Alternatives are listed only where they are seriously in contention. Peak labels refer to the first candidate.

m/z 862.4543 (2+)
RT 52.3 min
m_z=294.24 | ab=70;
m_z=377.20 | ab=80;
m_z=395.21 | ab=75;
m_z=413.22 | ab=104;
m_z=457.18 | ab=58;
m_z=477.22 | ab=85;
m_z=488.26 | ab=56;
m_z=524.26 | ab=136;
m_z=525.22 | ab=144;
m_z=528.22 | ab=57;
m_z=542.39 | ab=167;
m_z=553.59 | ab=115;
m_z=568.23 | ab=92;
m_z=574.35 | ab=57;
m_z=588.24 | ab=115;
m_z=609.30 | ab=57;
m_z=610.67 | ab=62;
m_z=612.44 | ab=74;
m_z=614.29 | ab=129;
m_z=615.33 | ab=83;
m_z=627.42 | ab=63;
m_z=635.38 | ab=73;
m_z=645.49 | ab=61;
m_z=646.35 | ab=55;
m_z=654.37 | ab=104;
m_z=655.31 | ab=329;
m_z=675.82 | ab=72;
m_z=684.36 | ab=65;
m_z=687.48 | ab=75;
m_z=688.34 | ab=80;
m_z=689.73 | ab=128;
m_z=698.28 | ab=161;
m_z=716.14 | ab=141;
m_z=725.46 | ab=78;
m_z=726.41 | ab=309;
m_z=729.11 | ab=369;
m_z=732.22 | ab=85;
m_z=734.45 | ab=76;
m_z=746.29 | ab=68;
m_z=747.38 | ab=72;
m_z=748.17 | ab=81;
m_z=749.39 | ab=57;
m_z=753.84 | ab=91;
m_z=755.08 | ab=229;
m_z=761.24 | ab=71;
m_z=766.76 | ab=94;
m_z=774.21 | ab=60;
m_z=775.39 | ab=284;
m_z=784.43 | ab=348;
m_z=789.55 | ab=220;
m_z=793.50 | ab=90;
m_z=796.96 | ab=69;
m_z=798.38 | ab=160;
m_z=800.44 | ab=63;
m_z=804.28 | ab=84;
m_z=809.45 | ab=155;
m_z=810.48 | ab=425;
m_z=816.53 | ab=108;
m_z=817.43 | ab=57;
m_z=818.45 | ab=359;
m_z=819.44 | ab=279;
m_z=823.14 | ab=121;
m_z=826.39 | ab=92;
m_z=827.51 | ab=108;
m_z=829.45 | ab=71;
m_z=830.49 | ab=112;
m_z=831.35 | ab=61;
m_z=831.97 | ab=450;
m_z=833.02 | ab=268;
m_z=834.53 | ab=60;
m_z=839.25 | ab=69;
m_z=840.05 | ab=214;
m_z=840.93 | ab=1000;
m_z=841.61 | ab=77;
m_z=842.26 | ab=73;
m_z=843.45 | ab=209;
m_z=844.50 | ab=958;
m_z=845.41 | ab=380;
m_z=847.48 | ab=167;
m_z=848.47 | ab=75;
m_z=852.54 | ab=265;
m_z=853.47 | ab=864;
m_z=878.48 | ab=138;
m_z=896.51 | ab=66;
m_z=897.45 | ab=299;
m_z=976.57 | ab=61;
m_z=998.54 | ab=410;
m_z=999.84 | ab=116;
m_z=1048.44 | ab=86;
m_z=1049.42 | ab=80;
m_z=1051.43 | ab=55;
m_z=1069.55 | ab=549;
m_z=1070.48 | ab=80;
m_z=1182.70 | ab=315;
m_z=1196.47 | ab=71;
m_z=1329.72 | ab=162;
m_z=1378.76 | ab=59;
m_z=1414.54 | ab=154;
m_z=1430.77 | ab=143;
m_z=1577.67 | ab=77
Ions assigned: y4 (477.22), y5 +H (614.29), y7 +PV (810.48), y8 +S (897.45), y9 +T (998.54), y10 +A (1069.55), y11 +I (1182.70), y12 +F (1329.72), y13 +T (1430.77), y13^2 (716.14), y14^2 +H (784.43), b2 +[Carbamyl]-IH (294.24), b3 +T (395.21), b4 +F (542.39), b5 +I (655.31), b6 +A (726.41), b7 +T (827.51), b12 (1378.76), b14 +QA (1577.67), b14^2 (789.55), b3-18 (377.20), b4-18 (524.26), b7-18 (809.45), b8-18 (896.51), a5 (627.42), p-18^2 (853.47), y10+i (1070.48)
Possible peptides:
* [Carbamyl]-IHTFIATSPVHMQAK | 80%
Precursor neutral mass: 1722.894 Da

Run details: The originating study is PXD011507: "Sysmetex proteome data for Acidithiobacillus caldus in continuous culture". Sample organism: Acidithiobacillus caldus. Sample conditions: strain: DSM 8584; genome: GCF_000175575.2; setting: axenic continuous culture, 38 °C; medium: Mackintosh basal salt medium with 5 mM potassium tetrathionate, pH 2.0. The protein sample was treated with trypsin for digestion. Run on LTQ Orbitrap Elite, fragmented with CID. Fragment tolerance: 0.5 m/z.